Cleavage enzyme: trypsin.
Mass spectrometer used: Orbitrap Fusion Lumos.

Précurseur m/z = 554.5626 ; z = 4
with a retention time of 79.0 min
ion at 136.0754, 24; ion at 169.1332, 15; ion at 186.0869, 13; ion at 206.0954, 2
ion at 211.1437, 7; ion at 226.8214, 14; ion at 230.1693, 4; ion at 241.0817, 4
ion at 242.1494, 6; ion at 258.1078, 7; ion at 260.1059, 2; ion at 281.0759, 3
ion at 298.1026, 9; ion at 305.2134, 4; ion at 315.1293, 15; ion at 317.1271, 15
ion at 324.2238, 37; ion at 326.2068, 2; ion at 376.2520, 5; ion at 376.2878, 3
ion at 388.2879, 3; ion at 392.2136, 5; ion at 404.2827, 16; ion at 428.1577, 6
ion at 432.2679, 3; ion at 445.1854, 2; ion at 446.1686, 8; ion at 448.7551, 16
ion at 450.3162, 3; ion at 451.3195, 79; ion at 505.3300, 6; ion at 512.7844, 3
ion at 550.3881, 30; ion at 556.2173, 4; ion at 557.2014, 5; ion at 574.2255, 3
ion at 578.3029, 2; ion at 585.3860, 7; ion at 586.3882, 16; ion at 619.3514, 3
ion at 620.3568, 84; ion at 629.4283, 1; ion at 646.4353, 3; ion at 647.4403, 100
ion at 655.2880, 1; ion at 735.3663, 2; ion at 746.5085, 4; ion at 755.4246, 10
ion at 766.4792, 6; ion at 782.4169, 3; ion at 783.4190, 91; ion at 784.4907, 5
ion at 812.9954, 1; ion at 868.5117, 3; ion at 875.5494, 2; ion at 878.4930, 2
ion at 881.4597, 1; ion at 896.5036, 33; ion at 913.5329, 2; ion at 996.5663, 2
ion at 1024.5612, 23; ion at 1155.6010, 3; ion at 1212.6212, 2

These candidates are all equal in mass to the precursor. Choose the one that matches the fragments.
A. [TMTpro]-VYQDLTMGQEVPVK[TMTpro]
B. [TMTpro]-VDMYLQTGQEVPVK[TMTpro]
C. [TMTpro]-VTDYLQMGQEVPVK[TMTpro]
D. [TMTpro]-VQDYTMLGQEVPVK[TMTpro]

C, namely [TMTpro]-VTDYLQMGQEVPVK[TMTpro].

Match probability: 0.99
Interpreted peaks:
136.0754 → Imm-Y
186.0869 → int GQ
242.1494 → int LQ
258.1078 → int QE
260.1059 → int QM
305.2134 → intact tag
315.1293 → int GQE
317.1271 → int QMG
324.2238 → y3^2
376.2878 → a1
404.2827 → b1
445.1854 → int QMGQ
446.1686 → int MGQE
451.3195 → y1
505.3300 → b2
550.3881 → y2
620.3568 → b3
629.4283 → y3-H2O
647.4403 → y3
746.5085 → y4
755.4246 → a4
783.4190 → b4
868.5117 → a5
875.5494 → y5
878.4930 → b5-H2O
896.5036 → b5
996.5663 → a6
1024.5612 → b6
1155.6010 → b7
1212.6212 → b8